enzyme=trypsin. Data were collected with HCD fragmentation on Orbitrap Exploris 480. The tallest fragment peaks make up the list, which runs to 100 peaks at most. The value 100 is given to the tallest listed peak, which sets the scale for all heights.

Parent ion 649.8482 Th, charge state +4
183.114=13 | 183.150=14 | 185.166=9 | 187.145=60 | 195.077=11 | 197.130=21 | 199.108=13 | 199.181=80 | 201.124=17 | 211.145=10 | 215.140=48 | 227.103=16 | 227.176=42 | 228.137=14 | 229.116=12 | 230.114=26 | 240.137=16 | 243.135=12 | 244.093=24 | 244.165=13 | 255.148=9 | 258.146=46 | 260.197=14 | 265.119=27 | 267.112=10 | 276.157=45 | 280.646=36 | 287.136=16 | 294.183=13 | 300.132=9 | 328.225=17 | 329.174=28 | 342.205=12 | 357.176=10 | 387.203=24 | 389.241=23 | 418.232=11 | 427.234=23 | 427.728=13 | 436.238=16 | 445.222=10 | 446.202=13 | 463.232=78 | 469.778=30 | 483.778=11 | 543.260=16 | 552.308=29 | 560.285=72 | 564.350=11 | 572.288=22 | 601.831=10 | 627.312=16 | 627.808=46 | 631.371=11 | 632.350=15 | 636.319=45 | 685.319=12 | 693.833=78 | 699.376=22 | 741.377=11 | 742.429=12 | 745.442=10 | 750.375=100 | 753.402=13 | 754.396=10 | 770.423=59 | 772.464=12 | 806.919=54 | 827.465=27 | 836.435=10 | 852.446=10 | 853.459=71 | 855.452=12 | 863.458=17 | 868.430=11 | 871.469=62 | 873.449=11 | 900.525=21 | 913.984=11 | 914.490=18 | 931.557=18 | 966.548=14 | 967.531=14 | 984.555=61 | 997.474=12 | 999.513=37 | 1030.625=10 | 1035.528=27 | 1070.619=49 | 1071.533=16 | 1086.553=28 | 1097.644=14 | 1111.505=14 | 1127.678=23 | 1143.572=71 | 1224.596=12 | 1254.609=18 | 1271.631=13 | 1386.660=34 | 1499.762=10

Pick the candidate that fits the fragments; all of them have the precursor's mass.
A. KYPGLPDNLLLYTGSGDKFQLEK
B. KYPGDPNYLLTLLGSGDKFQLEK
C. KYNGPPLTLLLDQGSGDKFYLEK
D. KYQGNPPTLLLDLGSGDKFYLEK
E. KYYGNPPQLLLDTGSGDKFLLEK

Answer: C
b and y ions matched: 2 for A, 2 for B, 26 for C, 9 for D and 2 for E.

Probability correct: 99%
Identified fragments: {"y13(2+)": 750.375, "internal LL-CO": 199.181, "b4": 463.232, "y12(2+)": 693.833, "b5": 560.285, "b8-H2O": 853.459, "y10": 1143.572, "b8": 871.469, "b9": 984.555, "internal LT-CO": 187.145, "b7": 770.423, "y14(2+)": 806.919, "internal LT": 215.140, "y11-NH3(2+)": 627.808, "y2-H2O": 258.146, "y11(2+)": 636.319, "y2": 276.157, "internal LL": 227.176, "y8": 999.513, "b5(2+)": 280.646, "y12": 1386.660, "y4": 552.308, "b6(2+)": 329.174, "y9": 1086.553, "y6": 827.465, "internal DQ": 244.093, "y3": 389.241, "b8-H2O(2+)": 427.234, "y5": 699.376, "y10(2+)": 572.288, "internal LT-H2O": 197.130, "y16(2+) iso1": 914.490, "y11-NH3": 1254.609, "internal LTL": 328.225, "y15(2+)": 863.458, "y11-H2O(2+)": 627.312, "b8(2+)": 436.238, "b5-NH3": 543.260, "internal PL-CO": 183.150, "b10": 1097.644, "b9-H2O": 966.548, "b9-NH3": 967.531, "y11": 1271.631, "b7-NH3": 753.402, "b4-NH3": 446.202, "b8-NH3(2+)": 427.728, "internal LLD": 342.205, "a7": 742.429, "y12-NH3(2+)": 685.319, "internal LE": 243.135, "y13-H2O(2+)": 741.377, "b9-H2O(2+)": 483.778, "y16(2+)": 913.984, "b4-H2O": 445.222, "internal LDQ": 357.176, "internal PL": 211.145}